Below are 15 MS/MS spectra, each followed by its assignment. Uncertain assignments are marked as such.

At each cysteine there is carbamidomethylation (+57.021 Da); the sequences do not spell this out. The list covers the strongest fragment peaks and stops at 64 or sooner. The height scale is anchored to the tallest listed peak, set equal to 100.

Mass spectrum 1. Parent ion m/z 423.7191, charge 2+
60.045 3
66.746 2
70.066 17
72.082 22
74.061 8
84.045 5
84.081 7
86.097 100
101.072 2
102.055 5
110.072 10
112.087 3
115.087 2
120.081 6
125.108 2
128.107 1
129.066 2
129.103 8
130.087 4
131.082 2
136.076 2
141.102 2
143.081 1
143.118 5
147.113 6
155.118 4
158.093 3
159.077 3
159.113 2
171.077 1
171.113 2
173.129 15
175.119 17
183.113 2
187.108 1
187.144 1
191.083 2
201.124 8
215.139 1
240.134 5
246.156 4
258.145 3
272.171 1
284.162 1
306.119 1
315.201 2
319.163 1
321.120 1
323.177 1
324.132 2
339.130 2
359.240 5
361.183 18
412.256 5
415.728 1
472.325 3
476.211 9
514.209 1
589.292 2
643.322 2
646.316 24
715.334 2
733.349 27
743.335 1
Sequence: LSGLDGER
ID confidence: high
Monoisotopic mass: 845.4243 Da
Cleavages seen: 6 of 7
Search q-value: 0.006
Order not shown by the fragments: G6-E7
Annotated peaks: y1 +R = 175.119 | y3 +GE = 361.183 | y4 +D = 476.211 | y5 +L = 589.292 | y6 +G = 646.316 | y7 +S = 733.349 | b2 +LS = 201.124 | b3 +G = 258.145 | y1-NH3 = 158.093 | y7-H2O = 715.334 | b2-H2O = 183.113 | b3-H2O = 240.134 | a2 = 173.129 | GL-CO internal = 143.118 | GL internal = 171.113 | imm(S) = 60.045 | imm(E-H2O) = 84.045 | imm(L/I) = 86.097 | imm(E) = 102.055 | imm(R-NH3) = 112.087

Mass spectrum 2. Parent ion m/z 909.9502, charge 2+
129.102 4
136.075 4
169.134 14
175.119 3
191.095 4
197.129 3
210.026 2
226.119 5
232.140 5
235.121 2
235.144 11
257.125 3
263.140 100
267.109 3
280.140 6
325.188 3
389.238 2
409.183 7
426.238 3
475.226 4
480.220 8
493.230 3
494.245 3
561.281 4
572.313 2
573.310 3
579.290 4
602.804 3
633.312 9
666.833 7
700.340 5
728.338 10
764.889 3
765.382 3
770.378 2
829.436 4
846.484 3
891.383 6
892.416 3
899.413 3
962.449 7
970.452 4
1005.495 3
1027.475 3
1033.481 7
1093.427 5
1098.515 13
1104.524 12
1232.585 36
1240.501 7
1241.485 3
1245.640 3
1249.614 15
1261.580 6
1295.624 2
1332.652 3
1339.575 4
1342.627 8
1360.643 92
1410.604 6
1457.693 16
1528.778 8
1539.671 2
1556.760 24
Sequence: AHEAAPETIRYNGYAR
ID confidence: low
Annotated peaks: y1 +R = 175.119 | b4 = 409.183 | b5 +A = 480.220 | b2-H2O = 191.095 | imm(Y) = 136.075

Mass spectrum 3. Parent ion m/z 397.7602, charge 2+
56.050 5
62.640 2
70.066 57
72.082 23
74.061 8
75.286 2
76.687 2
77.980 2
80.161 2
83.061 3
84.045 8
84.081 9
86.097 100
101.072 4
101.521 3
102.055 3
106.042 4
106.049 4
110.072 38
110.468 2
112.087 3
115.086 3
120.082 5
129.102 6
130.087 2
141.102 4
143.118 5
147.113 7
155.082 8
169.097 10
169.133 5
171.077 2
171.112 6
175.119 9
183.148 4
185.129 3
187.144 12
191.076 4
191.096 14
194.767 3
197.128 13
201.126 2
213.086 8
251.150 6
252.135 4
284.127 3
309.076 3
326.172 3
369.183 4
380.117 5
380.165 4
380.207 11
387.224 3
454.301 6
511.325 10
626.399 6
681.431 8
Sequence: unassigned

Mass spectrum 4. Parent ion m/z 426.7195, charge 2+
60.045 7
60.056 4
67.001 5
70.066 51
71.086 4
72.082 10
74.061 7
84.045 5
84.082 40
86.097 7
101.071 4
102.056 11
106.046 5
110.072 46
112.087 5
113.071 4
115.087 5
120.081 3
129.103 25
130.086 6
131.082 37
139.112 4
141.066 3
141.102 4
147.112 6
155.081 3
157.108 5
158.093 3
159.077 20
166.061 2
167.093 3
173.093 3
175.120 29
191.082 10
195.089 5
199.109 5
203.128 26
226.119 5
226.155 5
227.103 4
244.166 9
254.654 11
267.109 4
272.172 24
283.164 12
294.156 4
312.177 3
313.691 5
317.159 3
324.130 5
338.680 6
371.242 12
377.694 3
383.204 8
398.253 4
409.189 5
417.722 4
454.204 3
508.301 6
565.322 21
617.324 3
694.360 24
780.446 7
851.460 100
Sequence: SAEGHVPR
ID confidence: very high
Monoisotopic mass: 851.4250 Da
Cleavages seen: 7 of 7
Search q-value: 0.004
Order not shown by the fragments: none
Annotated peaks: y1 +R = 175.120 | y2 +P = 272.172 | y3 +V = 371.242 | y4 +H = 508.301 | y4++ = 254.654 | y5 +G = 565.322 | y5++ = 283.164 | y6 +E = 694.360 | y7++ +A = 383.204 | b2 +SA = 159.077 | y1-H2O = 157.108 | y1-NH3 = 158.093 | y6-H2O++ = 338.680 | b2-H2O = 141.066 | a1 = 60.045 | a2 = 131.082 | GH-CO internal = 167.093 | GH internal = 195.089 | GHV internal = 294.156 | EGH internal = 324.130 | imm(P) = 70.066 | imm(V) = 72.082 | imm(E-H2O) = 84.045 | imm(E) = 102.056 | imm(H) = 110.072 | imm(R-NH3) = 112.087

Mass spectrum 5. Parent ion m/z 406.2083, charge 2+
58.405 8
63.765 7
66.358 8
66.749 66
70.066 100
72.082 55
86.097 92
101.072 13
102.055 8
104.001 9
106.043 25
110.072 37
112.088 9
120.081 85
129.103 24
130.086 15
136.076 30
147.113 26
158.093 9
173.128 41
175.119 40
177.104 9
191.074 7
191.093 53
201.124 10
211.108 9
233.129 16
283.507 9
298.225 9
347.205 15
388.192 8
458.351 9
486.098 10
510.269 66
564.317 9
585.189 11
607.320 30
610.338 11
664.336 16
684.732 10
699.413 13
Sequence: FGPYATR
ID confidence: high
Monoisotopic mass: 810.4024 Da
Cleavages seen: 5 of 6
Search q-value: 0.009
Order not shown by the fragments: A5-T6
Annotated peaks: y1 +R = 175.119 | y3 +AT = 347.205 | y4 +Y = 510.269 | y5 +P = 607.320 | y6 +G = 664.336 | y1-NH3 = 158.093 | a2 = 177.104 | imm(P) = 70.066 | imm(R-NH3) = 112.088 | imm(F) = 120.081 | imm(Y) = 136.076

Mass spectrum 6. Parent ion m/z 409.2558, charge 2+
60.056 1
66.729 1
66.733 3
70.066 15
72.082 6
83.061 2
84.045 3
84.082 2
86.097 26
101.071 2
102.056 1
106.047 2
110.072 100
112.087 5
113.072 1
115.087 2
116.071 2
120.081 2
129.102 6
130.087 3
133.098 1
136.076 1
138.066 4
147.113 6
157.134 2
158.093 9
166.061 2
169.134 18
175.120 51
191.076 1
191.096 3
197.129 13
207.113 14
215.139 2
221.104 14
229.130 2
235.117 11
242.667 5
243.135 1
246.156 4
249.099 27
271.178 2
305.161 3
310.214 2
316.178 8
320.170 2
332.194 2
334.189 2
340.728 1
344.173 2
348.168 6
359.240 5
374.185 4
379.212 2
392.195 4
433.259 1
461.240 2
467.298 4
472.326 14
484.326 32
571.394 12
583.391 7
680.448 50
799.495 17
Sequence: HPVPVLR
ID confidence: very low
Annotated peaks: y1 +R = 175.120 | y4 +PVL = 484.326 | y4++ = 242.667 | y5 +V = 583.391 | y6 +P = 680.448 | y6++ = 340.728 | b2 +HP = 235.117 | b3 +V = 334.189 | y1-NH3 = 158.093 | y2-NH3 = 271.178 | y4-NH3 = 467.298 | b3-H2O = 316.178 | PV-CO internal = 169.134 | PV internal = 197.129 | PVL internal = 310.214 | imm(P) = 70.066 | imm(V) = 72.082 | imm(L/I) = 86.097 | imm(H) = 110.072 | imm(R-NH3) = 112.087

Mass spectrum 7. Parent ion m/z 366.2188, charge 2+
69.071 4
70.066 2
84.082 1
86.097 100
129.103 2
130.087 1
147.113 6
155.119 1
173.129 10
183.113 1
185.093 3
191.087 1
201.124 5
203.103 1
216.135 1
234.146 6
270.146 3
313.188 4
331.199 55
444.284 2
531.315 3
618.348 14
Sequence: ISSIPSK
ID confidence: very high
Monoisotopic mass: 730.4225 Da
Cleavages seen: 6 of 6
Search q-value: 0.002
Order not shown by the fragments: none
Annotated peaks: y1 +K = 147.113 | y2 +S = 234.146 | y3 +P = 331.199 | y4 +I = 444.284 | y5 +S = 531.315 | y6 +S = 618.348 | b2 +IS = 201.124 | y1-H2O = 129.103 | y1-NH3 = 130.087 | y2-H2O = 216.135 | y3-H2O = 313.188 | b2-H2O = 183.113 | b3-H2O = 270.146 | a2 = 173.129 | PS internal = 185.093 | imm(P) = 70.066 | imm(K-NH3) = 84.082 | imm(L/I) = 86.097

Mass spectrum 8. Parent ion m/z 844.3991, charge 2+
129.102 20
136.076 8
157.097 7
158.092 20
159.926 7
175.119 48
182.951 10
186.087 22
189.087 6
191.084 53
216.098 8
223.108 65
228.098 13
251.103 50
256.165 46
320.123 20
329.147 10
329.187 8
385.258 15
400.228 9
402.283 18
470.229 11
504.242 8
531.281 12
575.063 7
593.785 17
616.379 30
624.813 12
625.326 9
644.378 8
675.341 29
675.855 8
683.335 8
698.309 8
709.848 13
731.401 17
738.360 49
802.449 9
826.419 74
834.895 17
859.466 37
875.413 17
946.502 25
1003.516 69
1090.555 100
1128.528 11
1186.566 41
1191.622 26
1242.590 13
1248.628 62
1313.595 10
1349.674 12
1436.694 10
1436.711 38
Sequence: none found

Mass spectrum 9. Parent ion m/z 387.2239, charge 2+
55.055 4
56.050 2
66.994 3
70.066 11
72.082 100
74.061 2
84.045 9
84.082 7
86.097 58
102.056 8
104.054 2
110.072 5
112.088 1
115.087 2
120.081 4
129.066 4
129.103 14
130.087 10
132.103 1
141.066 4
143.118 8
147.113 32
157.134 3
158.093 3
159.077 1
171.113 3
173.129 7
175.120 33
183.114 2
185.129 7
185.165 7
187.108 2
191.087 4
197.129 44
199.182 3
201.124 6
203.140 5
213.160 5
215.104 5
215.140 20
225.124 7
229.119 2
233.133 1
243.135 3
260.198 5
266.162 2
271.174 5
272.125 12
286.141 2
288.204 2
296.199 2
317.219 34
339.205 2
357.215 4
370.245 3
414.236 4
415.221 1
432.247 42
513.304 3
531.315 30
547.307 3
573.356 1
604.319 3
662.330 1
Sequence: ELVDGLK
ID confidence: high
Monoisotopic mass: 772.4331 Da
Cleavages seen: 5 of 6
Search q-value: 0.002
Order not shown by the fragments: E1-L2
Annotated peaks: y1 +K = 147.113 | y2 +L = 260.198 | y3 +G = 317.219 | y4 +D = 432.247 | y5 +V = 531.315 | y5++ = 266.162 | b2 +EL = 243.135 | y1-H2O = 129.103 | y1-NH3 = 130.087 | y4-H2O = 414.236 | y4-NH3 = 415.221 | y5-H2O = 513.304 | b2-H2O = 225.124 | a1 = 102.056 | a2 = 215.140 | GL-CO internal = 143.118 | GL internal = 171.113 | LV-CO internal = 185.165 | VD-CO internal = 187.108 | LV internal = 213.160 | VD internal = 215.104 | VDG internal = 272.125 | DGL internal = 286.141 | imm(V) = 72.082 | imm(E-H2O) = 84.045 | imm(K-NH3) = 84.082 | imm(L/I) = 86.097

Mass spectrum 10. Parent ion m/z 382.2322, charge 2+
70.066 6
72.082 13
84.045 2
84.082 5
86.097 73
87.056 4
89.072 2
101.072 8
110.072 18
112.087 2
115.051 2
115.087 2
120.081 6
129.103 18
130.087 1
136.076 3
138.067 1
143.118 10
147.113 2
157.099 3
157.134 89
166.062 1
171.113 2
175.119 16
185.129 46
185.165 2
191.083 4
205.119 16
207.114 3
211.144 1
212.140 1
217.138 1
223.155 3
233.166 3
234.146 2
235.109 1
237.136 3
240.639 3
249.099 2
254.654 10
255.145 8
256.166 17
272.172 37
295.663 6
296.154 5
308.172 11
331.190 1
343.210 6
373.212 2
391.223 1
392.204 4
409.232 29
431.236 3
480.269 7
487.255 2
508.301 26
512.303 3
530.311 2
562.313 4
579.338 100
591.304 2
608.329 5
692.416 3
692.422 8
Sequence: ALAVHPR
ID confidence: high
Monoisotopic mass: 762.4501 Da
Cleavages seen: 6 of 6
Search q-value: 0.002
Order not shown by the fragments: none
Annotated peaks: y1 +R = 175.119 | y2 +P = 272.172 | y3 +H = 409.232 | y4 +V = 508.301 | y4++ = 254.654 | y5 +A = 579.338 | y6 +L = 692.422 | b2 +AL = 185.129 | b3 +A = 256.166 | y2-NH3 = 255.145 | y3-H2O = 391.223 | y3-NH3 = 392.204 | y5-NH3 = 562.313 | a2 = 157.134 | AV-CO internal = 143.118 | AV internal = 171.113 | VH internal = 237.136 | AVH internal = 308.172 | imm(P) = 70.066 | imm(V) = 72.082 | imm(L/I) = 86.097 | imm(H) = 110.072 | imm(R-NH3) = 112.087

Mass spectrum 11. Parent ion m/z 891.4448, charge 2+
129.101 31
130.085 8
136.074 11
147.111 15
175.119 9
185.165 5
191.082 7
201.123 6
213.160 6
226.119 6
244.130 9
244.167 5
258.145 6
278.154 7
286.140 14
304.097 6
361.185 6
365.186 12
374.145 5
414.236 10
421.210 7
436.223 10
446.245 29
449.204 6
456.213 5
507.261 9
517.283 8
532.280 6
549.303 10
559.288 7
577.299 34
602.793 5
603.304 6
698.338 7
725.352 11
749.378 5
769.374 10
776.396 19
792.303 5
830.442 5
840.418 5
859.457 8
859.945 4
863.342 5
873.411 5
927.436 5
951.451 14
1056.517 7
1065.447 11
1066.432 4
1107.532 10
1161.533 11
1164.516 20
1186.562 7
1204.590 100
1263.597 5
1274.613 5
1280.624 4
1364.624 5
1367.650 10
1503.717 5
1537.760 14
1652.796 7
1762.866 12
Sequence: no peptide assigned

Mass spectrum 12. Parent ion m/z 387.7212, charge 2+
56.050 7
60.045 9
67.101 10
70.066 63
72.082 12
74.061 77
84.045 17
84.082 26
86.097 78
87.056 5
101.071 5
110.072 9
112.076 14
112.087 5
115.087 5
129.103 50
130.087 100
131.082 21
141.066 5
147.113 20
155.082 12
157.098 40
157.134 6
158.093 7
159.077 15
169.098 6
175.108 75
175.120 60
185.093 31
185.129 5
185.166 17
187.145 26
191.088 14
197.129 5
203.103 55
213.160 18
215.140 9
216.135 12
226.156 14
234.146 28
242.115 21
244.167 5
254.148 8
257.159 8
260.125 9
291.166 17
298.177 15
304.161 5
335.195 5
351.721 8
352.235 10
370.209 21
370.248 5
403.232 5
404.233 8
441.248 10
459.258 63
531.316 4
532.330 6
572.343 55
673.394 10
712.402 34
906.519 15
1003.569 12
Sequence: TTLAPGSK
ID confidence: high
Monoisotopic mass: 773.4283 Da
Cleavages seen: 6 of 7
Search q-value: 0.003
Order not shown by the fragments: A4-P5
Annotated peaks: y1 +K = 147.113 | y2 +S = 234.146 | y3 +G = 291.166 | y5 +AP = 459.258 | y6 +L = 572.343 | y7 +T = 673.394 | b2 +TT = 203.103 | y1-H2O = 129.103 | y1-NH3 = 130.087 | y2-H2O = 216.135 | y4-H2O = 370.209 | y5-H2O = 441.248 | b2-H2O = 185.093 | b3-H2O = 298.177 | a1 = 74.061 | a2 = 175.108 | PG internal = 155.082 | LA-CO internal = 157.134 | AP internal = 169.098 | LA internal = 185.129 | TL-CO internal = 187.145 | TL-H2O internal = 197.129 | TL internal = 215.140 | PGS internal = 242.115 | imm(S) = 60.045 | imm(P) = 70.066 | imm(K-NH3) = 84.082 | imm(L/I) = 86.097

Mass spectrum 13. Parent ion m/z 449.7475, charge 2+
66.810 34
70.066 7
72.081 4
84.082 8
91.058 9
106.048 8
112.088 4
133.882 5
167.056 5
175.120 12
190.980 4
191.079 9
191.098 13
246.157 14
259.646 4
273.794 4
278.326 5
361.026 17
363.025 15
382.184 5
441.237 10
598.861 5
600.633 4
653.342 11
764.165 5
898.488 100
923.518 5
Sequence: no peptide assigned

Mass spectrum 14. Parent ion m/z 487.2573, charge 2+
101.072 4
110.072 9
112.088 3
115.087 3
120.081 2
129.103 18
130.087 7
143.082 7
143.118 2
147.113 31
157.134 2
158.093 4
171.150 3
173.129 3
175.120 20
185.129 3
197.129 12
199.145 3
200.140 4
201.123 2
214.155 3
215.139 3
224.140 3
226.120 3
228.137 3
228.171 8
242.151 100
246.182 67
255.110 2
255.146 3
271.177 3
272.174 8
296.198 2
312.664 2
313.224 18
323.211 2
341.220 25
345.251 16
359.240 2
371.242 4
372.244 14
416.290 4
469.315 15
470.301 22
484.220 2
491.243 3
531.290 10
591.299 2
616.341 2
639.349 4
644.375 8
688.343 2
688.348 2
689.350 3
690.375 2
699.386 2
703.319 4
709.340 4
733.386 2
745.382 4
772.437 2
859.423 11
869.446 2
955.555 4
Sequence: NSQLGDIAR
ID confidence: moderate
Annotated peaks: y1 +R = 175.120 | y3 +IA = 359.240 | y5 +GD = 531.290 | y6 +L = 644.375 | y7 +Q = 772.437 | y1-NH3 = 158.093 | imm(Q) = 101.072 | imm(R-NH3) = 112.088

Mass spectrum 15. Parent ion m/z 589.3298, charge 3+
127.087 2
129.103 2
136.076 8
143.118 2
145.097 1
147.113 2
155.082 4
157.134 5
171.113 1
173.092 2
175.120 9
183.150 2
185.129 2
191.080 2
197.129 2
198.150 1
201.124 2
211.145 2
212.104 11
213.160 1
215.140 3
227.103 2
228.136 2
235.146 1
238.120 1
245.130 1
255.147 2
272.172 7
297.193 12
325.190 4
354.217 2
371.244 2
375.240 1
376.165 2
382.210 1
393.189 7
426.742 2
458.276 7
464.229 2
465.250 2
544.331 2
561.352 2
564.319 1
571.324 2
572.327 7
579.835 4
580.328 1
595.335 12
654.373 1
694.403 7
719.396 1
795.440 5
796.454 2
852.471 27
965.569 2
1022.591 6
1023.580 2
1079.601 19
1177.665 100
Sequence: none found

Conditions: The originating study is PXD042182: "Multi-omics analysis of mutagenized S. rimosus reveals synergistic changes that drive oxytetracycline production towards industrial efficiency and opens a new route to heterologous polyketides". Biological source: Streptomyces rimosus subsp. rimosus. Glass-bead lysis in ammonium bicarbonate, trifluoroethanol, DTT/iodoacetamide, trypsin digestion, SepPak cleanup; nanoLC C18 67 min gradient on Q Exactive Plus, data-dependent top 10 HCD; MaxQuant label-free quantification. Enzymatic digestion was performed using trypsin. Fragment m/z values are singly charged equivalents where a charge could be assigned, and as recorded otherwise.